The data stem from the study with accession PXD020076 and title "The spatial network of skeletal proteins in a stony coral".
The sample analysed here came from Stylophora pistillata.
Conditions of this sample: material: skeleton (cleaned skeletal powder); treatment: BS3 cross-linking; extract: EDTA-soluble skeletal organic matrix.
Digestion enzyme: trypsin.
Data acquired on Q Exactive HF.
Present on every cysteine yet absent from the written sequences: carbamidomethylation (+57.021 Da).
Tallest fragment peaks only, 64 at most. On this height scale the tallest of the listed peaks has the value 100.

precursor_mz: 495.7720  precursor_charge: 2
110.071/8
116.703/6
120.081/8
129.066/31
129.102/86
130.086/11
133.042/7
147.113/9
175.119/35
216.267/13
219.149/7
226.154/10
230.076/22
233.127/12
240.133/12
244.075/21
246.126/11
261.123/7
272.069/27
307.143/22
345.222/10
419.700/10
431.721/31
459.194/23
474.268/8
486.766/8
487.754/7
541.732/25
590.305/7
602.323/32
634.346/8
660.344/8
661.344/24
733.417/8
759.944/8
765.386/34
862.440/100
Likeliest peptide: KPYQEVAR
Estimated probability: 99%
Mods: none
Molecular formula: C44H71N13O13
Calculated mass: 989.5294 Da
Share of listed intensity explained: 37%
Backbone bonds with an ion: 6 of 7
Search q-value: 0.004
Neutral mass: 989.529 Da
Annotation:
y1: 175.119
b2: 226.154
y3: 345.222
y7²⁺: 431.721
y4: 474.268
prec-H2O²⁺: 486.766
y5: 602.323
y6: 765.386
y7: 862.440